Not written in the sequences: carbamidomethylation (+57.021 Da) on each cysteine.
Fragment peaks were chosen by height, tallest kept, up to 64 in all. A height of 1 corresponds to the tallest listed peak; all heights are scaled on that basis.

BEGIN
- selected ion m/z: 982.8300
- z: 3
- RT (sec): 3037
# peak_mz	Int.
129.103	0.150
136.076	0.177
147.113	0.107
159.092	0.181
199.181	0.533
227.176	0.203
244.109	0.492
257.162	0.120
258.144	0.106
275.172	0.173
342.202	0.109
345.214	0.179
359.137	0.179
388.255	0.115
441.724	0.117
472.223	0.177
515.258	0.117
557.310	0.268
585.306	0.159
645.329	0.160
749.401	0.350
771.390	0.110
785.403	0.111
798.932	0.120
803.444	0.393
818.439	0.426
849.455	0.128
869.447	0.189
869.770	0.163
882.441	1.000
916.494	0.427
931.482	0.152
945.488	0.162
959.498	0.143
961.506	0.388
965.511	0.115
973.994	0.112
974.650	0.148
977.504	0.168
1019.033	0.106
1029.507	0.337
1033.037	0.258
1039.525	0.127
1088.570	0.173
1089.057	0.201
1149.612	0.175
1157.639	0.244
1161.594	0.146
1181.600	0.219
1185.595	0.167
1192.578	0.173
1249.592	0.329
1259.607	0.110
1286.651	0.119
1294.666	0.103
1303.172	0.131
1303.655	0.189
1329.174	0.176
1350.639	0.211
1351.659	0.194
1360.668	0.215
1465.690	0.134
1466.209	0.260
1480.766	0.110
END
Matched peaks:
882.44	y7
199.18	a2
244.11	int GW
818.44	y7-CH4SO
961.51	parent-CH4SO+++
749.40	b12++
1029.51	y8
1249.59	y10
557.31	a5
1033.04	b17++
1181.60	y19++
1360.67	y22++
1350.64	y11
227.18	b2
1351.66	y22-H2O++
869.45	b15-NH3++
159.09	immonium W
359.14	int DGW
472.22	int LDGW
136.08	immonium Y
1192.58	y9
1088.57	y18++
275.17	y2
1185.60	y10-CH4SO
585.31	b5
129.10	y1-H2O
959.50	b16++
849.46	b14++
798.93	b13++
257.16	y2-H2O
1286.65	y11-CH4SO
515.26	y8++
441.72	y7++
388.26	y3
965.51	y8-CH4SO
771.39	b6
1480.77	b12-NH3
342.20	b3
147.11	y1
258.14	y2-NH3
Sequence: LLDGWWVIRKDDVTGYFPSM(+15.99)YLQK (90%)
Mods: oxidation on M20
Monoisotopic mass: 2945.4786 Da
Precursor mass error: -3.5 ppm
Intensity explained: 68%
Bonds covered: 13 of 23
Precursor neutral mass: 2945.468 Da
Residues the ladder does not order: G4-W5, V7-D12, P18-Y21

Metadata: The specimen is from Homo sapiens. The sample was digested using trypsin. The experiment used HCD for fragmentation.